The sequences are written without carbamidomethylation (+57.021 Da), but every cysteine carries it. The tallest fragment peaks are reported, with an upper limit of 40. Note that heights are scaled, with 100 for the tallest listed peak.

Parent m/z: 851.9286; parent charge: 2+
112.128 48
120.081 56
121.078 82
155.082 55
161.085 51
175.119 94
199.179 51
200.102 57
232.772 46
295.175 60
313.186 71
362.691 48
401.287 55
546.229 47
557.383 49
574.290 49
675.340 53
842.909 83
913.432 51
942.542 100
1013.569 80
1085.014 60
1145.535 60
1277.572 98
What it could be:
1. QALIDQMDITGLNDR (very likely)
Modifications: none; Molecular formula: C70H119N21O26S; Precursor mass error: +4.1 ppm; Matched intensity: 38%; Bond coverage: 6 of 14; From protein: Uncharacterized protein (LOC112278039, A9RFQ6); Observed mass: 1701.843 Da; Order taken from the database: Q1-A2, D5-I9, G11-D14
Labelled peaks:
- y1, 175.119
- b2, 200.102
- b3-H2O, 295.175
- b3, 313.186
- y5, 574.290
- y6, 675.340
- prec-H2O^2, 842.909
- y11, 1277.572

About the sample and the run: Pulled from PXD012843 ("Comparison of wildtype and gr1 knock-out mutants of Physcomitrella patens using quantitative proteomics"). The sample was taken from Physcomitrium patens. The study asks how loss of the plastid/mitochondrial glutathione reductase GR1 affects the moss proteome and redox balance. Wild-type background (redox sensor line) and gr1 knockout protonema were metabolically labelled with 15N and mixed, under low light or after 1 h of high light, with one label swap per light condition. Experimental condition: material: protonema; treatment: low light; mixed genotypes: wild type background (plastid roGFP2 sensor line) and gr1 knockout. Protease used: trypsin. MS2 spectra: HCD, acquired on Q Exactive.